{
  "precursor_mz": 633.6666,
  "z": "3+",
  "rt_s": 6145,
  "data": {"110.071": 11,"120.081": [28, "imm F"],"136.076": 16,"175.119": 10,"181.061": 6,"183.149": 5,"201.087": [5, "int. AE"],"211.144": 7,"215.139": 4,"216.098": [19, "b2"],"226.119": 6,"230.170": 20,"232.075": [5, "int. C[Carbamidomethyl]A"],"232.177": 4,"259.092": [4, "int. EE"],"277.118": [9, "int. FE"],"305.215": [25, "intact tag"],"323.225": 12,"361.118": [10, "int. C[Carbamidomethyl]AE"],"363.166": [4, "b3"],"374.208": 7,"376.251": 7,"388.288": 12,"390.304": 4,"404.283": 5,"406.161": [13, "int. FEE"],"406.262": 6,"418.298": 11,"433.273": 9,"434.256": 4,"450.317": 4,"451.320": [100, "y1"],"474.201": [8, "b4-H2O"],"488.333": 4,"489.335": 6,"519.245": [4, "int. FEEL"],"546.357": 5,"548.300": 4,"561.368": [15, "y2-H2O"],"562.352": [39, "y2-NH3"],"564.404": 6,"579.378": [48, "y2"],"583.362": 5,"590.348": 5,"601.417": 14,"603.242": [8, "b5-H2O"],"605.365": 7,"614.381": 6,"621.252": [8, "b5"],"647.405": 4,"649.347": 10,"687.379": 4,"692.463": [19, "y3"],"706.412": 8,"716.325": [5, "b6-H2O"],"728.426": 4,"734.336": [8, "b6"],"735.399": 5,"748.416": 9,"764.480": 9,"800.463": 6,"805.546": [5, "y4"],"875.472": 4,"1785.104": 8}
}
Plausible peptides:
* SQFEELC[Carbamidomethyl]AELLQK[TMTpro] (confidence 0.99)
Formula: C77[13C]7H136N18[15N]2O27S
Monoisotopic mass: 1897.9780 Da
Matched intensity: 56%
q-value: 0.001
From protein: Heat shock protein 105 kDa (Hsph1, Q61699)
Observed mass: 1897.978 Da
Order not shown by the fragments: S1-Q2, C7-E9

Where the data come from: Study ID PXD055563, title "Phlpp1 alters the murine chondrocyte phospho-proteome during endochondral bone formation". Sample: Mus musculus. Recorded for this sample: material: chondrocytes; extract: total protein (unenriched); fraction: 08. Protease for the digest: trypsin. The peptides were measured on Orbitrap Fusion Lumos.